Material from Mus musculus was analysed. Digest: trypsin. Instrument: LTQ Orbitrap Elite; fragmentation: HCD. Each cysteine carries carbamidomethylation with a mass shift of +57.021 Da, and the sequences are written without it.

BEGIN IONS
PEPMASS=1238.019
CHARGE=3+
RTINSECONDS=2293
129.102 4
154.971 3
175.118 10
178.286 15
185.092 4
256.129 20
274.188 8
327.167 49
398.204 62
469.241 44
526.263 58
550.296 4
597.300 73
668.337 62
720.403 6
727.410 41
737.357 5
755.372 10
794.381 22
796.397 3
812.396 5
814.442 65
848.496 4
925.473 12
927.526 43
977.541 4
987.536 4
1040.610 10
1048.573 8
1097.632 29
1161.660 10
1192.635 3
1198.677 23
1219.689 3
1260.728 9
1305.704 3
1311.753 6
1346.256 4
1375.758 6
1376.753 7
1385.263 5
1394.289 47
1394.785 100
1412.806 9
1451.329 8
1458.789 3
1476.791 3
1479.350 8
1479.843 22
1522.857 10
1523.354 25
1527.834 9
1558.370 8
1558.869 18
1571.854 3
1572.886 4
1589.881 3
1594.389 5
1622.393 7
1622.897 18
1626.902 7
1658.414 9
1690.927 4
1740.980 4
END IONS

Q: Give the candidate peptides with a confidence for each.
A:
1. (ac)-AAAAAAGAASGLPGPVAQGLKEALVDTLTGILSPVQEVR	high, 99%

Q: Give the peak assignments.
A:
1394.785: y27++ isotope
597.300: b8
814.442: y7
398.204: b5
668.337: b9
526.263: b7
327.167: b4
1394.289: y27++
469.241: b6
927.526: y8
727.410: y6
1097.632: y10
1523.354: y30++ isotope
1198.677: y11
794.381: b11-H2O
1479.843: y29++ isotope
256.129: b3
1558.869: y31++ isotope
1622.897: y33++ isotope
925.473: b12
755.372: b10
1522.857: y30++
175.118: y1
1040.610: y9
1527.834: y14
1412.806: y13
1558.370: y31++
1479.350: y29++
274.188: y2
1622.393: y33++
1626.902: y15
1311.753: y12
737.357: b10-H2O
812.396: b11
185.092: b2
550.296: int PGPVAQ
1192.635: b27-NH3++

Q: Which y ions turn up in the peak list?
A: y1, y2, y6, y7, y8, y9, y10, y11, y12, y13, y14, y15, y27, y29, y30, y31 and y33.

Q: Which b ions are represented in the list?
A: b2, b3, b4, b5, b6, b7, b8, b9, b10, b11 and b12.

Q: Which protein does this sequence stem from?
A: Importin-9 (Ipo9, Q91YE6), residues 2 to 40.